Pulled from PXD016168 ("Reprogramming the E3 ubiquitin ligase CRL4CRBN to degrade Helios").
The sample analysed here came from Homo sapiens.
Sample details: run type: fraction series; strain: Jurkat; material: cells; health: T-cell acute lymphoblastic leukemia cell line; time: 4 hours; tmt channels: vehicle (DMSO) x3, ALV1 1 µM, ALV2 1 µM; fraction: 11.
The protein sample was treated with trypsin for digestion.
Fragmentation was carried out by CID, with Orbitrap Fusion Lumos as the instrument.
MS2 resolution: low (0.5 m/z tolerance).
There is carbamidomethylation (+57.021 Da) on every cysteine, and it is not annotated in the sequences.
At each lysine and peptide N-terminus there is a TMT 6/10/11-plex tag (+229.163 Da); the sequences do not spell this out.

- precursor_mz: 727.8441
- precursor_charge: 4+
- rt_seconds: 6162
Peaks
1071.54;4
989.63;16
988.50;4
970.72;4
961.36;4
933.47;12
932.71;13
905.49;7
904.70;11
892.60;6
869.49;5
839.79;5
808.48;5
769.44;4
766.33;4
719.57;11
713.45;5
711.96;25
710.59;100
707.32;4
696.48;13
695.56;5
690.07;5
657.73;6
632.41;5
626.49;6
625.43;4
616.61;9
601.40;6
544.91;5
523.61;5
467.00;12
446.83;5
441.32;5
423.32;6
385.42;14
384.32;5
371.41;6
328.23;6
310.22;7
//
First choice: T[+27.9949]CLHYLGEFGEDQIYEAHQQGR - 0.85
Mods: formylation on T1
Molecular formula: C124[13C]4H187N34[15N]O41S
Theoretical neutral mass: 2907.3449 Da
From protein: Marginal zone B- and B1-cell-specific protein (MZB1, Q8WU39)
Protein positions: 142-163
Species: Homo sapiens
Measured neutral mass: 2907.347 Da
Assigned peaks: 385.42 is b4^2, 467.00 is b5^2, 625.43 is y5, 632.41 is b3, 690.07 is b9^2, 696.48 is y6, 769.44 is b4, 904.70 is b13^2, 932.71 is y16^2, 988.50 is y8